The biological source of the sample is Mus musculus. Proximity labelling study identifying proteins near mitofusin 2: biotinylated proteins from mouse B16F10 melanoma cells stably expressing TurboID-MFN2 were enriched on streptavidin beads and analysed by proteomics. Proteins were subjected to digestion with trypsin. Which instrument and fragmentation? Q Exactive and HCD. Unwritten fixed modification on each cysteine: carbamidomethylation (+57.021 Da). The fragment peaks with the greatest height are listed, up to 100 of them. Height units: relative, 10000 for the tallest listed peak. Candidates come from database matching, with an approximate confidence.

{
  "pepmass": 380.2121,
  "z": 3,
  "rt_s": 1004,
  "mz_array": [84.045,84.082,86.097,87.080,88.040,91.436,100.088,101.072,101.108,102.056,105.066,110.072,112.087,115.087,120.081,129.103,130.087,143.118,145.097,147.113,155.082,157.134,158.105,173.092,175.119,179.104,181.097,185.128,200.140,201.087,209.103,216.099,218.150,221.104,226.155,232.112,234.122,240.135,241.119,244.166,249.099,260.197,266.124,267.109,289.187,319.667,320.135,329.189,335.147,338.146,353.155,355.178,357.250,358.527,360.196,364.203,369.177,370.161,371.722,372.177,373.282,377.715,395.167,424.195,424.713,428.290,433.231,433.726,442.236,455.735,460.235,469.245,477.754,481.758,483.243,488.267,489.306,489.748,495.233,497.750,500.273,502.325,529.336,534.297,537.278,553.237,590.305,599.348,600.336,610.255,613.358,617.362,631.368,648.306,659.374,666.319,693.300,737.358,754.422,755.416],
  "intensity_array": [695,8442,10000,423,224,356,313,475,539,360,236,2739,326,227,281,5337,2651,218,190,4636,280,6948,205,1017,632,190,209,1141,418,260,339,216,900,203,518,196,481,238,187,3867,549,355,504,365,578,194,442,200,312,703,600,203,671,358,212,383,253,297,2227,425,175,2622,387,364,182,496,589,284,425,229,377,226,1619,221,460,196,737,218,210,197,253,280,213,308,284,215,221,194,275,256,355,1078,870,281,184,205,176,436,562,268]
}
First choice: AIAEHQSLAAK 99%
Formula: C49H83N15O16
Theoretical neutral mass: 1137.6142 Da
Cleavages seen: 10 of 10
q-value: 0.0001
From protein: CWF19-like protein 2 (Cwf19l2, Q8BG79)
Location: 654-664
Ions assigned: {"y1": 147.113, "y2": 218.150, "y3": 289.187, "y3(2+)": 145.097, "y5": 489.306, "y6": 617.362, "y7": 754.422, "y7(2+)": 377.715, "y8(2+)": 442.236, "y9(2+)": 477.754, "y10(2+)": 534.297, "b2": 185.128, "b7": 737.358, "y1-H2O": 129.103, "y1-NH3": 130.087, "y2-H2O": 200.140, "y6-H2O": 599.348, "y6-NH3": 600.336, "y8-H2O(2+)": 433.231, "y8-NH3(2+)": 433.726, "y9-NH3(2+)": 469.245, "a2": 157.134, "internal-AE-CO": 173.092, "internal-AE": 201.087, "internal-EH-H2O": 249.099, "internal-HQ": 266.124, "internal-EH": 267.109, "internal-AEH-H2O": 320.135, "internal-AEH": 338.146, "internal-EHQ": 395.167, "imm. E-H2O": 84.045, "imm. K-NH3": 84.082, "imm. L/I": 86.097, "imm. Q": 101.072, "imm. K": 101.108, "imm. E": 102.056, "imm. H": 110.072}
Apparently also in the isolation window: SQHAADTALPK, charge 3, m/z 380.20; its peaks: b2 216.099, y2 244.166, b3 353.155, y3 357.250, b4 424.195, y4 428.290, b5 495.233, y5 529.336, b6 610.255